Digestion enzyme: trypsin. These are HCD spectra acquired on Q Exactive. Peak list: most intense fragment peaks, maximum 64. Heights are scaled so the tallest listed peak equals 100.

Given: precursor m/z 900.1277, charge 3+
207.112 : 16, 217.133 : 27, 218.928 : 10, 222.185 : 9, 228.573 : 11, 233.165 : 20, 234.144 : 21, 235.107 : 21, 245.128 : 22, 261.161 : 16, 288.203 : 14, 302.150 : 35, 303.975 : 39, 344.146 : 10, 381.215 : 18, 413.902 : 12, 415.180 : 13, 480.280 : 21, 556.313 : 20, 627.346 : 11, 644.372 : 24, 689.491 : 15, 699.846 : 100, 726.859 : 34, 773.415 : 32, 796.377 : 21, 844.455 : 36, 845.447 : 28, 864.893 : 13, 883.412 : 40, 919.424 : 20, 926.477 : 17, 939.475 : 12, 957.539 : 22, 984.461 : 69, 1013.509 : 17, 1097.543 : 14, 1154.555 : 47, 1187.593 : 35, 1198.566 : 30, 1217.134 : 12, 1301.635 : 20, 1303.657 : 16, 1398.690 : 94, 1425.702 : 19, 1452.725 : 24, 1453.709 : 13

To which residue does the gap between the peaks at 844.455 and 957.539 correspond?
Observed difference: 113.084. Matching residue: leucine or isoleucine (L/I). Residue mass: 113.084.

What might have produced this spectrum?
- QFLLAAEAIDDIPFGITSNSDVFSK (0.99)

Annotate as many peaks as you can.
699.846 y13(2+)
1398.690 y13
984.461 y9
1154.555 y11
883.412 y8
844.455 b8
1187.593 b11
302.150 int(PFG)
773.415 b7
217.133 int(PF-28)
644.372 b6
957.539 b9
245.128 int(PF)
235.107 int(FS)
796.377 y7
480.280 y4
234.144 y2
1301.635 y12
556.313 b5-17
233.165 int(FL-28)
381.215 y3
207.112 int(FS-28)
261.161 int(FL)
1097.543 y10
415.180 int(AIDD)
627.346 b6-17
344.146 int(IDD)

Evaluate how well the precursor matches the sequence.
Calc. m/z 900.1252, error +2.8 ppm.

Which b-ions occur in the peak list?
b6, b7, b8, b9 and b11.

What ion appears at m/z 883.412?
m/z 883.412 is labelled y8, which refers to the last 8 residues (SNSDVFSK), charge 1+.